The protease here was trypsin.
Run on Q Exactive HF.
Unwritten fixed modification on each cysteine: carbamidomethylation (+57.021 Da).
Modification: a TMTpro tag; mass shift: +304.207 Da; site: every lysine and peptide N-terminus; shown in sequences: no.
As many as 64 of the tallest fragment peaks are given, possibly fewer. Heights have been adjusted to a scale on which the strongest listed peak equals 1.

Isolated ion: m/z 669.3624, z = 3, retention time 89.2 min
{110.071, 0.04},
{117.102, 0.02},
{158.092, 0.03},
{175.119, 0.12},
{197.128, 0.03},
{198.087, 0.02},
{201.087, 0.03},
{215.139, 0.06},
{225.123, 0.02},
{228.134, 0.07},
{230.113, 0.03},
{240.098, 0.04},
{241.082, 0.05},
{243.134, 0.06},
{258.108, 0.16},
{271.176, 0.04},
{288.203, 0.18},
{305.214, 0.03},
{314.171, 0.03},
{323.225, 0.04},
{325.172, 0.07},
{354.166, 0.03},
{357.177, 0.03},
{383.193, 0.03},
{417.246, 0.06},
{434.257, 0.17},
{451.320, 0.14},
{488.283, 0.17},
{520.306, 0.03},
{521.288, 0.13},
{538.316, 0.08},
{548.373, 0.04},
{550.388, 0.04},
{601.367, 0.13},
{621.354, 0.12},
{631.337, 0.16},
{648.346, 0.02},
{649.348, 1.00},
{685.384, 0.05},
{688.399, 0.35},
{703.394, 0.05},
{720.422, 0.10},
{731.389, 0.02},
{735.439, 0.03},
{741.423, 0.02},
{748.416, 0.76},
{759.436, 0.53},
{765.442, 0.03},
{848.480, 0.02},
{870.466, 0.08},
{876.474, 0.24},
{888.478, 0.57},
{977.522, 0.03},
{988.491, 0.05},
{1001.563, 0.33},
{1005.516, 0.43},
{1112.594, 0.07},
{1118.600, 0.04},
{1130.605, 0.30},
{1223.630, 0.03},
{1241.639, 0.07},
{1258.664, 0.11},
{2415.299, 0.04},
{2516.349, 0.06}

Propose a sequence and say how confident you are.
ESQVQELEASLAELR
Match confidence: very high, 99%

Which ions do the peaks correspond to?
* 158.092 = y1-17
* 175.119 = y1
* 201.087 = internal EA
* 215.139 = internal EL-28
* 225.123 = internal EL-18
* 228.134 = internal QV
* 230.113 = internal QE-28
* 240.098 = internal QE-18
* 243.134 = internal EL
* 258.108 = internal QE
* 271.176 = y2-17
* 288.203 = y2
* 305.214 = cleaved tag
* 314.171 = internal LEA
* 357.177 = internal VQE
* 417.246 = y3
* 434.257 = b1
* 488.283 = y4
* 521.288 = b2
* 601.367 = y5
* 621.354 = a3
* 631.337 = b3-18
* 649.348 = b3
* 688.399 = y6
* 720.422 = a4
* 731.389 = b4-17
* 741.423 = y7-18
* 748.416 = b4
* 759.436 = y7
* 848.480 = a5
* 870.466 = y8-18
* 876.474 = b5
* 888.478 = y8
* 977.522 = a6
* 988.491 = b6-17
* 1001.563 = y9
* 1005.516 = b6
* 1112.594 = y10-18
* 1118.600 = b7
* 1130.605 = y10
* 1241.639 = y11-17
* 1258.664 = y11